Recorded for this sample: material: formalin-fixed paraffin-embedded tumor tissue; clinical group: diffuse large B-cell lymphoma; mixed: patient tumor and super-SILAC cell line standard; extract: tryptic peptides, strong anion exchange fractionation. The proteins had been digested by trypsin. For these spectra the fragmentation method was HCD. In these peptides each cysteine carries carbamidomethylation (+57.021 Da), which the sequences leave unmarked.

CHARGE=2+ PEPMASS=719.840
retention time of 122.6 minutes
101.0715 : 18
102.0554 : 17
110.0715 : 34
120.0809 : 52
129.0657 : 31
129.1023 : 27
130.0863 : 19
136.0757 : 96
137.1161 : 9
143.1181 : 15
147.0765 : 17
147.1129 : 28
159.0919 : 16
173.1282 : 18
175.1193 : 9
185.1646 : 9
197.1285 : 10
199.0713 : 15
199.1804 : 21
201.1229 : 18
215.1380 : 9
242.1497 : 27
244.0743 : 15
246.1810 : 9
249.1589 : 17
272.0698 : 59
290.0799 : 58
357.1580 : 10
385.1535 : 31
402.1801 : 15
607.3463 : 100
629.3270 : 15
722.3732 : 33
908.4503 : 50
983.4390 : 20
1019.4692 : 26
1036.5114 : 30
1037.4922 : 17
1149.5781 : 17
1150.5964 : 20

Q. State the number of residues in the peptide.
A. Residues: 11.

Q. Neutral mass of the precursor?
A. Multiplying (m/z − 1.00728) by 2 gives a neutral mass of 1437.665 Da.

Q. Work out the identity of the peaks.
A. 147.1129 is y1; 246.1810 is y2; 607.3463 is y5; 722.3732 is y6; 908.4503 is y7; 1036.5114 is y8; 290.0799 is b2; 129.1023 is y1-H2O; 130.0863 is y1-NH3; 272.0698 is b2-H2O; 385.1535 is b3-H2O; 102.0554 is a1; 242.1497 is int(LQ); 402.1801 is int(CLQ); 101.0715 is immonium Q; 136.0757 is immonium Y; 159.0919 is immonium W

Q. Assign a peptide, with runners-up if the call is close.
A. ECLQWDPTYVK
Match confidence: 0.99
Competing matches: none

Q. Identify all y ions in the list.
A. y1, y2, y5, y6, y7 and y8.

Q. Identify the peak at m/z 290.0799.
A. mz=290.0799; ion=b2; description=the first 2 residues (EC), charge 1+

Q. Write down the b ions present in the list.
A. b2.